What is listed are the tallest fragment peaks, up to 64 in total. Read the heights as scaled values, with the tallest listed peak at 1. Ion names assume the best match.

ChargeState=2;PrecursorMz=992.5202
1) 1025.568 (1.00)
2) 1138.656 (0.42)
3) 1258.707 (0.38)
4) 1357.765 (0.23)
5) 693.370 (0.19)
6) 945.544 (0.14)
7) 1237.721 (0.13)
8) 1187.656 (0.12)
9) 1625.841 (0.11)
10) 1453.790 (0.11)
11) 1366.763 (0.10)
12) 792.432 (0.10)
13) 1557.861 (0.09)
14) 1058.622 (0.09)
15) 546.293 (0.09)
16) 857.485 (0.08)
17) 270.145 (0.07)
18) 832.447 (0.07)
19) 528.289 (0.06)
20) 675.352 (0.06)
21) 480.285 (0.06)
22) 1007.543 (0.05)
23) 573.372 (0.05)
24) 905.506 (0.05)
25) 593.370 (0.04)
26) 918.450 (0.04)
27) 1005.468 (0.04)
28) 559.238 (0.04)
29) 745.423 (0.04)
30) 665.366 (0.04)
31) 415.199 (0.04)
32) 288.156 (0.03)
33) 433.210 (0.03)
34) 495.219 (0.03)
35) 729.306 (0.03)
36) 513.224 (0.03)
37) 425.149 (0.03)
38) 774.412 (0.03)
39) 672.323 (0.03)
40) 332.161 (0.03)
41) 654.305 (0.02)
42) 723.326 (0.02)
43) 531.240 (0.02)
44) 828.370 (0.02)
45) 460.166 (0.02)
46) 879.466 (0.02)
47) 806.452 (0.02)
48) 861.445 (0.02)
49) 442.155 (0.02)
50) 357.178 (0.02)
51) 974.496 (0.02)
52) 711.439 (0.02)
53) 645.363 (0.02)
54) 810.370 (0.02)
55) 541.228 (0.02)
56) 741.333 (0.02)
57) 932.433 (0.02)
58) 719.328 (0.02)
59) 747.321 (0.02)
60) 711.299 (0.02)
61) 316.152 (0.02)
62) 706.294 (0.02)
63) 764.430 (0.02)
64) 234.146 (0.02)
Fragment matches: y2 at 234.146; b3-H2O at 270.145; b3 at 288.156; SEV internal at 316.152; PAY internal at 332.161; IAGD internal at 357.178; PAYT internal at 433.210; y4 at 480.285; b6-H2O at 513.224; b6 at 531.240; PAYTL internal at 546.293; y5 at 593.370; a8 at 719.328; b8-H2O at 729.306; b8 at 747.321; b9-H2O at 828.370; y7 at 857.485; y9-H2O at 1007.543; y9 at 1025.568; y10 at 1138.656; y11 at 1237.721; y12 at 1366.763; y13 at 1453.790; y15 at 1625.841
Proposed peptide: SSIAGDSEVLPAYTLFVSK
Assignment confidence: secure
Competing matches: none close
Mods: none; Monoisotopic mass: 1983.0201 Da; Explained intensity: 52%; Protein: SAG-related sequence SRS14A (TGVEG_254060, V4Z8J2); Protein's organism: Toxoplasma gondii; Precursor neutral mass: 1983.026 Da; Stretches of unproven order: S1-I3, G5-D6, P11-A12, Y13-T14, F16-V17, S18-K19

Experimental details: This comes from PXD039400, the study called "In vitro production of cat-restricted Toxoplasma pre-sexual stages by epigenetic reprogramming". The study's record names Homo sapiens and Toxoplasma gondii RH. Sample details: strain: RH AP2XII-1 mAID / AP2XI-2 mAID; material: infected human foreskin fibroblast cells; genotype: AP2XII-1 and AP2XI-2 conditional double knockdown (auxin-inducible degron); treatment: indole-3-acetic acid (AP2 depletion); time: 48 h; medium: DMEM with 10% fetal bovine serum. enzyme=trypsin. The instrument in this experiment was Q Exactive HF.